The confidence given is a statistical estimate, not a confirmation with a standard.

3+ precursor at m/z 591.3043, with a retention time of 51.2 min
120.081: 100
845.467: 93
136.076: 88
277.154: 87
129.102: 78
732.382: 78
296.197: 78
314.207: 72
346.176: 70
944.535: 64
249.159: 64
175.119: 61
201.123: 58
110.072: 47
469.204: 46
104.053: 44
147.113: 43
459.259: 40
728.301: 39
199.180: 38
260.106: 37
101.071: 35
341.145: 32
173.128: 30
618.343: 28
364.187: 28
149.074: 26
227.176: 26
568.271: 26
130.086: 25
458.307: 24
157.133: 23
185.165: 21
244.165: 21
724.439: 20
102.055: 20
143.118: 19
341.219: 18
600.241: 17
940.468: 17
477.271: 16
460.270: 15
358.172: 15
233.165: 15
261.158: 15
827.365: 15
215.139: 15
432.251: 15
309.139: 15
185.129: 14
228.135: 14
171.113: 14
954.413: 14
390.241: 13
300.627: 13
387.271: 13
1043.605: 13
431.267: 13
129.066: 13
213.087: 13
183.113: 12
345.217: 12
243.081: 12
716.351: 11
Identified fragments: 175.119 [y1]; 387.271 [y3]; 458.307 [y4]; 618.343 [y5]; 732.382 [y6]; 845.467 [y7]; 944.535 [y8]; 1043.605 [y9]; 260.106 [b2]; 600.241 [b5]; 728.301 [b6]; 827.365 [b7]; 243.081 [b2-17]; 341.145 [int(QPD)]; 469.204 [int(QPDQ)]; 568.271 [int(PDQQV)]; 101.071 [imm Q]; 104.053 [imm M]
Peptide: MQPDQQVVINC[Carbamidomethyl]AIVR selected as M+1 (0.90)
Mods: carbamidomethylation on C11
Chemical formula: C74H127N23O23S2
Calculated monoisotopic mass: 1769.8917 Da
Explained intensity: 32%
Bonds covered: 10 of 14
From protein: Vasodilator-stimulated phosphoprotein (VASP, P50552)
Species: Homo sapiens
Residues whose order the peaks leave open: M1-Q2, P3-Q5, I13-V14

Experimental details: The biological material was derived from Homo sapiens. Recorded for this sample: material: liver tissue; method: LC-MS/MS, Q Exactive HF. The enzyme used for digestion was trypsin. The spectra were recorded with HCD fragmentation.